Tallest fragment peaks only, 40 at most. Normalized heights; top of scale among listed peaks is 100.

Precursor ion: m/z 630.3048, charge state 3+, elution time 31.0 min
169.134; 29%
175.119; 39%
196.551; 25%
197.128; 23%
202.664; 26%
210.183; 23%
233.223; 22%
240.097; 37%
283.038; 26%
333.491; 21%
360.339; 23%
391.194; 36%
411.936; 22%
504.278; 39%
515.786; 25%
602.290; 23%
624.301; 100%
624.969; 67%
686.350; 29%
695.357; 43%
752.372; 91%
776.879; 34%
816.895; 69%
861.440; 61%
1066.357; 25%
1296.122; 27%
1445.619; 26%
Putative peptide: QQEDQTEREQLISER
Certainty: 90%
Mods: none; Calculated mass: 1887.8922 Da; Precursor mass error: +0.2 ppm; Explained intensity: 46%; Cleavages seen: 6 of 14; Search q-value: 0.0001; Observed mass: 1887.893 Da
Fragment annotation: 175.119 y1; 391.194 y3; 504.278 y4; 515.786 y8++; 752.372 y12++; 816.895 y13++; 686.350 y11-NH3++; 240.097 b2-NH3; 624.301 parent-H2O+++

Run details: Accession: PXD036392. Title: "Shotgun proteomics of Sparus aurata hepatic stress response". Derived from Sparus aurata. The proteins were cleaved with trypsin. Mass spectrometer used: Q Exactive.